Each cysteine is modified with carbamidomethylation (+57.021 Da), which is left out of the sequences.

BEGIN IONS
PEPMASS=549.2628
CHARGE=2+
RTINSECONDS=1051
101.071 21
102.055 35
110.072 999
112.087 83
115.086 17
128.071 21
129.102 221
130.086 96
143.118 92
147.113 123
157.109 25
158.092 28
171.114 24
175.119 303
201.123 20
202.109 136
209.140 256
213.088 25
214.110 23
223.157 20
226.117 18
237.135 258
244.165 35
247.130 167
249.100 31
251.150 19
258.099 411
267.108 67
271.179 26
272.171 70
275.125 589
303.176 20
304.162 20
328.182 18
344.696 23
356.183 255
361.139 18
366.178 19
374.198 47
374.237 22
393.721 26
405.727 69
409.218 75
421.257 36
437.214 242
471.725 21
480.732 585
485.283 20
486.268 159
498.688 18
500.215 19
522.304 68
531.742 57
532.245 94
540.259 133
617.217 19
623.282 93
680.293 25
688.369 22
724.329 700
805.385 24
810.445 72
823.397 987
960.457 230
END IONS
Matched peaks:
175.119 → y1
304.162 → y2
623.282 → y5
724.329 → y6
823.397 → y7
960.457 → y8
480.732 → y8^2
275.125 → b2
157.109 → y1-H2O
158.092 → y1-NH3
805.385 → y7-H2O
471.725 → y8-H2O^2
356.183 → b3-H2O
247.130 → a2
540.259 → prec-H2O^2
201.123 → internal-VT
209.140 → internal-HV-CO
237.135 → internal-HV
102.055 → imm(E)
110.072 → imm(H)
112.087 → imm(R-NH3)
Putative peptide: HHVTTMSER
Match confidence: 0.99
Also possible: none found
Calculated monoisotopic mass: 1096.5084 Da; Error: +2.4 ppm; Matched intensity: 68%; Protein match: Dystonin (DST, Q03001); Position in protein: 289-297; Protein's organism: Homo sapiens; Observed mass: 1096.511 Da

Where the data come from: The sample originates from Homo sapiens. The protease here was trypsin. Dissociation method: HCD.